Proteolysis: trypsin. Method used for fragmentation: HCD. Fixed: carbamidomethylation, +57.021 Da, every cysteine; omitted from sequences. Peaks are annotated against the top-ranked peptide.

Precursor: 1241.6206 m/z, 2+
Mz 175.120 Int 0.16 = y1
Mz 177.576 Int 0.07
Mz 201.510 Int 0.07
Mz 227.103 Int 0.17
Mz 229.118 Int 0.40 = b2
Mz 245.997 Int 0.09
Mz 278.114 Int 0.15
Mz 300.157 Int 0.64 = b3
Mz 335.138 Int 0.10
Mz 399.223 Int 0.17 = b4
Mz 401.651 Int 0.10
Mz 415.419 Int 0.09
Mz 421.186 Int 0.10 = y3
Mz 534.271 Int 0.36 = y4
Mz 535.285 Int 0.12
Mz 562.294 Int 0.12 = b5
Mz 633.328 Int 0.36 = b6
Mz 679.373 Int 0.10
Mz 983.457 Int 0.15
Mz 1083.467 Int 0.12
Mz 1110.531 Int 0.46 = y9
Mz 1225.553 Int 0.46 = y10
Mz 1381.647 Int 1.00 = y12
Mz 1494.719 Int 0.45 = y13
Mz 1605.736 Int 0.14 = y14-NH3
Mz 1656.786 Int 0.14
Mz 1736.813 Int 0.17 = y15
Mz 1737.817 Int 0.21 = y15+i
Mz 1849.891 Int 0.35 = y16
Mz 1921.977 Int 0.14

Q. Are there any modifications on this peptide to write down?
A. No modifications to list.

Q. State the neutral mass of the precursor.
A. 2481.227 Da, which is the difference m/z − 1.00728 multiplied by 2.

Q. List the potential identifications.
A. DIAVYALNQLGVDQYGLDLMDR, very high, 99%

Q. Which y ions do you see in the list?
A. y1, y3, y4, y9, y10, y12, y13, y15 and y16.

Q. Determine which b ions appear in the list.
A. b2, b3, b4, b5 and b6.

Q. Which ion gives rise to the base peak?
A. Peak m/z 1381.647 -> y12: the last 12 residues (GVDQYGLDLMDR), charge 1+.

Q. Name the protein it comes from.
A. Holliday junction branch migration complex subunit RuvB (ruvB, P61529, Bdellovibrio bacteriovorus), residues 242 to 263.